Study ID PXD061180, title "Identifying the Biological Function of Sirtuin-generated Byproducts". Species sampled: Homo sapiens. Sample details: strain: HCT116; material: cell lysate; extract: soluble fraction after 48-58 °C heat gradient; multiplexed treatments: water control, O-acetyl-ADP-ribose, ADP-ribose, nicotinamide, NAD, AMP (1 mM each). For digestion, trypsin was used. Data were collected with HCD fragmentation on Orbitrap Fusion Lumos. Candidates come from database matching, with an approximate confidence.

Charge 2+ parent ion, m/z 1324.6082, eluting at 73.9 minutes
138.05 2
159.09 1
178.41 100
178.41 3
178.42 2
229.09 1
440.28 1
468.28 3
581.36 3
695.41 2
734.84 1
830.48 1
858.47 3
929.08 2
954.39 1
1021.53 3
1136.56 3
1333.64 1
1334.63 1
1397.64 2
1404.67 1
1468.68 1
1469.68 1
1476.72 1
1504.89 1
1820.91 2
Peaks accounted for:
| m/z | ion |
|---|---|
| 468.28 | b1 +[+304.2071]-Y |
| 581.36 | b2 +I |
| 695.41 | b3 +N |
| 858.47 | b4 +Y |
| 1021.53 | b5 +Y |
| 1136.56 | b6 +D |
| 1397.64 | b8 +M[+15.9949]N |
| 1468.68 | b9 +A |
| 1333.64 | b8-CH4SO |
| 440.28 | a1 |
| 830.48 | a4 |
| 159.09 | Imm-W |
| 1334.63 | b8-CH4SO iso1 |
| 1469.68 | b9 iso1 |
Sequences that fit:
* [+304.2071]-YINYYDM[+15.9949]NAANVGWNNSTFA, strong
Modifications: a TMTpro tag on the N-terminus and oxidation on M7
Elemental formula: C113[13C]7H167N27[15N]2O37S
Mass error: +1.7 ppm
Explained intensity: 18%
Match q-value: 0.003
Peptide ends: one end was not made by the enzyme
Order not shown by the fragments: M7-N8, A10-A20